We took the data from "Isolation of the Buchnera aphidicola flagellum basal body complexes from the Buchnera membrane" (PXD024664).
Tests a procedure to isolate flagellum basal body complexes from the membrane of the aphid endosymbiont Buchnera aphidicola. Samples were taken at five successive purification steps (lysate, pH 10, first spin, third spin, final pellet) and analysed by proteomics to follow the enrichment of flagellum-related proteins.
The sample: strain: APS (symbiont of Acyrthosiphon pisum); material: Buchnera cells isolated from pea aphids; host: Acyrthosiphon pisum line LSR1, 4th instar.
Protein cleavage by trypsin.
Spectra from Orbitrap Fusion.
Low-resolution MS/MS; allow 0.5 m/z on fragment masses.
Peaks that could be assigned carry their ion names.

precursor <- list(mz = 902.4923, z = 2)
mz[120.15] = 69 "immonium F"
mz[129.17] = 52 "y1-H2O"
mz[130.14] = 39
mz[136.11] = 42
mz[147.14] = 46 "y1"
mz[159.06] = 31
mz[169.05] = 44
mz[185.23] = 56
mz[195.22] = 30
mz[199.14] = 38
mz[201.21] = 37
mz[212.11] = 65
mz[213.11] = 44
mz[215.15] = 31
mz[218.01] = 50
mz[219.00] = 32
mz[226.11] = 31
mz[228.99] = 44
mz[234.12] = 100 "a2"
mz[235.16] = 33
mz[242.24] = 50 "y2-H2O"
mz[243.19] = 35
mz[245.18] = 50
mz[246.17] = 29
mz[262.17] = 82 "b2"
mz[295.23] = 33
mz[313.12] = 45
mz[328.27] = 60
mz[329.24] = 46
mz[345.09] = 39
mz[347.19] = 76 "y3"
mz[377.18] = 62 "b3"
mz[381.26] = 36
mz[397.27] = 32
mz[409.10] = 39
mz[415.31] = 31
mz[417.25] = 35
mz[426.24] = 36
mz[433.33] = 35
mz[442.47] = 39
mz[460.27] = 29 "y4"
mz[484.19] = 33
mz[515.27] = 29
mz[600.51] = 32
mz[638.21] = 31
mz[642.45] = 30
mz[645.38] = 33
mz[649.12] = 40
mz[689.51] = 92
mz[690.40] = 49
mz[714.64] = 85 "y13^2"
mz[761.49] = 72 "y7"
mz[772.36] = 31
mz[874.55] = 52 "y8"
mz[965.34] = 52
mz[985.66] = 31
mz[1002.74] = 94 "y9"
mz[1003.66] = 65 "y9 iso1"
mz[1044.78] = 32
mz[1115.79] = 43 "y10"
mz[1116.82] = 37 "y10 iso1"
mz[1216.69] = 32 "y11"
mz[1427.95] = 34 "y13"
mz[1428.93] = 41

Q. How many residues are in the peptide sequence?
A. Residues: 16.

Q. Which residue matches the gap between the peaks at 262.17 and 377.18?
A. Difference 115.01, in line with aspartate (D) (residue mass 115.03).

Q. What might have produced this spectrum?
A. {"NFDPNTIQISTLLSIK": "99%"}

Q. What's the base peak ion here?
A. m/z 234.12 is due to a2, that is, the first 2 residues (NF), charge 1+, minus CO.

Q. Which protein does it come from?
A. Biotin synthase (bioB, P57378), residues 32 to 47.

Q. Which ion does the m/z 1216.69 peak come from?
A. The peak at m/z 1216.69 is the ion y11, which here means the last 11 residues (TIQISTLLSIK), charge 1+.

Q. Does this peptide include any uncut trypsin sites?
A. Count: 0.